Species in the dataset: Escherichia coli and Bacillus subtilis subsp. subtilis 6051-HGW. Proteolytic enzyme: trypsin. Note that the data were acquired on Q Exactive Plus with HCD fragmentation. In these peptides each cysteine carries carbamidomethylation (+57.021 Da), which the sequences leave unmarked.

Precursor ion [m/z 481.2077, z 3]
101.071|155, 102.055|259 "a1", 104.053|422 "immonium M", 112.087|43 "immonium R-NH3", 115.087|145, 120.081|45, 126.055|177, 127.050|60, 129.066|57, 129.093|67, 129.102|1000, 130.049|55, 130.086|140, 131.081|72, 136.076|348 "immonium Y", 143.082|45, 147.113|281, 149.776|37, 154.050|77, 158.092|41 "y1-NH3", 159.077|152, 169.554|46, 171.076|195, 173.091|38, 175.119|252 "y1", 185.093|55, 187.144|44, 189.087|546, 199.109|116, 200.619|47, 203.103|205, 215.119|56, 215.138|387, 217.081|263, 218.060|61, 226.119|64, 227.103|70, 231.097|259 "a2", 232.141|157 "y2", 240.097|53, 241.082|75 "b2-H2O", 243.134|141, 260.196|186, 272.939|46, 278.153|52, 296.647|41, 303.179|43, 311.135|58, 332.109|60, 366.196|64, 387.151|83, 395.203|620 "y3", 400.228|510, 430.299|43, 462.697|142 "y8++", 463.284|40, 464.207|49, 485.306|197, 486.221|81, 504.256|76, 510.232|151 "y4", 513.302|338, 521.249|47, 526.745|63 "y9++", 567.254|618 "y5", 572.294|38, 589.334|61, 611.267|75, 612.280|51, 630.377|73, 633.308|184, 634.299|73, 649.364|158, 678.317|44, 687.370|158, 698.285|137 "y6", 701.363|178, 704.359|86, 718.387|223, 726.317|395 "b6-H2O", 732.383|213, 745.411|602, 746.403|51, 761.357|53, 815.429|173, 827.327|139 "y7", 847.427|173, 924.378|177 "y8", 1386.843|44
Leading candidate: EEMKPEMGDYGR
Conf.: 99%
Other contenders: none close
Modified residues: none
Chemical formula: C59H92N16O22S2
Bond coverage: 9 of 11
Neutral mass: 1440.601 Da
Order taken from the database: E1-M3
Looks chimeric with: SEDAEAVLK/2 at m/z 481.25, with 147.113 -> y1, 217.081 -> b2, 260.196 -> y2, 332.109 -> b3, 430.299 -> y4, 630.377 -> y6, 745.411 -> y7